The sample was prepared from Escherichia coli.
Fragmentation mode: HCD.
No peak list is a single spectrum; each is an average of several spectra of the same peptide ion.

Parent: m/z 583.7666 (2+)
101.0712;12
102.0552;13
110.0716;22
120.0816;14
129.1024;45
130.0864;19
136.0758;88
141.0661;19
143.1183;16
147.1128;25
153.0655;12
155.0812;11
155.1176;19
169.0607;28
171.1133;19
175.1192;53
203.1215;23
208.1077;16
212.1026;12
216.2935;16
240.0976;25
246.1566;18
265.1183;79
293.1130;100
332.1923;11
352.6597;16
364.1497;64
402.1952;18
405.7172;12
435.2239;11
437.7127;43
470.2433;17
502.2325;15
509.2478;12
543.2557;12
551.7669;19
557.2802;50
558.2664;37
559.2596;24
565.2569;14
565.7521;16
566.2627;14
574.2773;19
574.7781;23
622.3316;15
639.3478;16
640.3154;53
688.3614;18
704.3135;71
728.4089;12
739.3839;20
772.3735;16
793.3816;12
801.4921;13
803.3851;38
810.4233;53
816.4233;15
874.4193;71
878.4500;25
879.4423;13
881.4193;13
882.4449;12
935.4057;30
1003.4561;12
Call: YEAVM[+15.9949]SSHAR
P(correct): 99%
Other contenders: none
Monoisotopic mass: 1165.5186 Da
Backbone bonds with an ion: 8 of 9
Protein's organism: Escherichia coli
Order not fixed by the main ion series: S7-H8
Marked peaks: {"y1 +R": 175.12, "y2 +A": 246.16, "y4 +SH": 470.24, "y5 +S": 557.28, "y6 +M[+15.9949]": 704.31, "y6^2+": 352.66, "y7 +V": 803.39, "y7^2+": 402.20, "y8 +A": 874.42, "y8^2+": 437.71, "y9 +E": 1003.46, "y9^2+": 502.23, "b2 +YE": 293.11, "b3 +A": 364.15, "y6-CH4SO": 640.32, "y7-CH4SO": 739.38, "y8-CH4SO": 810.42, "y8-CH4SO^2+": 405.72, "a2": 265.12, "precursor-CH4SO^2+": 551.77, "internal-AV-CO": 143.12, "internal-AV": 171.11, "Imm-E": 102.06, "Imm-H": 110.07, "Imm-Y": 136.08}